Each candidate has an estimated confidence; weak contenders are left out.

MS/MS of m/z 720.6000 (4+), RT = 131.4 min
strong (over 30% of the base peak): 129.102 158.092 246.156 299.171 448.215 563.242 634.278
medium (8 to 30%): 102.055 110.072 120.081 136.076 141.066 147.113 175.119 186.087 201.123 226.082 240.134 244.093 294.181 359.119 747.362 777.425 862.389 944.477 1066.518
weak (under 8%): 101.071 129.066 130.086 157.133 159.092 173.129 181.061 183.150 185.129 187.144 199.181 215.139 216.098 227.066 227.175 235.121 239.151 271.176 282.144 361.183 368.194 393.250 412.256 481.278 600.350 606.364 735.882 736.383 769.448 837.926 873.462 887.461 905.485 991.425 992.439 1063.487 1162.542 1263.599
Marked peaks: 175.119 y1 +R; 246.156 y2 +A; 361.183 y3 +D; 448.215 y4 +S; 563.242 y5 +D; 634.278 y6 +A; 747.362 y7 +L; 862.389 y8 +D; 991.425 y9 +E; 186.087 b2 +NA; 299.171 b3 +L; 412.256 b4 +L; 735.882 b14++; 837.926 b16++ +FG; 887.461 b17++ +V; 944.477 b18++ +N; 1066.518 b20++ +ED; 216.098 y4-NH3++; 282.144 b3-NH3; 481.278 b5-H2O; 158.092 a2; 271.176 a3; 157.133 internal AL-CO; 173.129 internal LS-CO; 185.129 internal AL; 199.181 internal LL-CO; 201.123 internal LS; 226.082 internal NE-H2O; 227.175 internal LL; 244.093 internal NE; 359.119 internal NED; 102.055 imm(E); 120.081 imm(F); 736.383 b14++ M+1
ID: NALLSLAKGDRSEDFGVNEDLADSDAR picked at isotope +1 90%
Mods: none; Formula: C119H192N36O47; Monoisotopic mass: 2877.3741 Da; Explained intensity: 69%; Source protein: Annexin A1 (ANXA1, P04083); Position in protein: 178-204; Taxon: Homo sapiens

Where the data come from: Biological source: Homo sapiens. Sample conditions: material: primary fibroblasts; treatment: interleukin 1-beta; extract: cytoplasmic fraction; method: Q Exactive, data-dependent, label-free. Cleavage enzyme: trypsin. Fragmentation: HCD.